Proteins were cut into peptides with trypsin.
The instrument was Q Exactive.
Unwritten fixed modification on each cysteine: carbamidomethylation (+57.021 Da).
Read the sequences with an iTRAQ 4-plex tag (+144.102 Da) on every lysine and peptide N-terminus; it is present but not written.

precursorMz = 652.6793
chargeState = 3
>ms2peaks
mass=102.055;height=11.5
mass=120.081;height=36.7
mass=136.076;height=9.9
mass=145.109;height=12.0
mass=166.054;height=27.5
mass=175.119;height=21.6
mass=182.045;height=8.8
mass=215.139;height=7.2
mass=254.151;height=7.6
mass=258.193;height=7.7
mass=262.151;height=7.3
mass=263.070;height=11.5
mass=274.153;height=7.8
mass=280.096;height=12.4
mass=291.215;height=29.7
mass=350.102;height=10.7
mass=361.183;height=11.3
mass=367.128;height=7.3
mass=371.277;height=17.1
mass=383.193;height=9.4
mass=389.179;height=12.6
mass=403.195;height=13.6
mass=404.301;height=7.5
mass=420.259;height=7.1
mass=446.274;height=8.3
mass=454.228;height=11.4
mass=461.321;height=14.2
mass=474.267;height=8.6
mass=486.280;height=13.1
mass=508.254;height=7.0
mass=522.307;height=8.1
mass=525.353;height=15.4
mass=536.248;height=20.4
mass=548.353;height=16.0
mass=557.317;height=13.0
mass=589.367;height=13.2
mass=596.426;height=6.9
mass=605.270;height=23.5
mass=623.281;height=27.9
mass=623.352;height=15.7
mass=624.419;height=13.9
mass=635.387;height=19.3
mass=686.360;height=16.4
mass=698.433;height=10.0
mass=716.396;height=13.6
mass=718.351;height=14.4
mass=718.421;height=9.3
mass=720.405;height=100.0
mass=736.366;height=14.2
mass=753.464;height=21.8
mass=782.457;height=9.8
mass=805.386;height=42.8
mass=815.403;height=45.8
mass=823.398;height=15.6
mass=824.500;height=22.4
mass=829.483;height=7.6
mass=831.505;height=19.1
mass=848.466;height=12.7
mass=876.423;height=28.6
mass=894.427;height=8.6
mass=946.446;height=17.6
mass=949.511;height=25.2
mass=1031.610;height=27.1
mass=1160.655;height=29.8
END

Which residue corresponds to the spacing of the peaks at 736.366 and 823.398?
The peaks are 87.032 apart, matching serine (S) with residue mass 87.032.

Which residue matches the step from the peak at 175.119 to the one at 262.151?
Delta = 87.032; match: serine (S) (residue mass 87.032).

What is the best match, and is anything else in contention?
* DEFSLSALTQPTFLSR [high, 98%]

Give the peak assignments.
175.12,y1 +R
262.15,y2 +S
522.31,y4 +FL
623.35,y5 +T
720.41,y6 +P
848.47,y7 +Q
949.51,y8 +T
474.27,y13+++
389.18,b2 +DE
536.25,b3 +F
623.28,b4 +S
736.37,b5 +L
823.40,b6 +S
894.43,b7 +A
605.27,b4-H2O
718.35,b5-H2O
805.39,b6-H2O
876.42,b7-H2O
361.18,a2
508.25,a3
215.14,int. LT
102.06,immonium E
120.08,immonium F
145.11,cleaved tag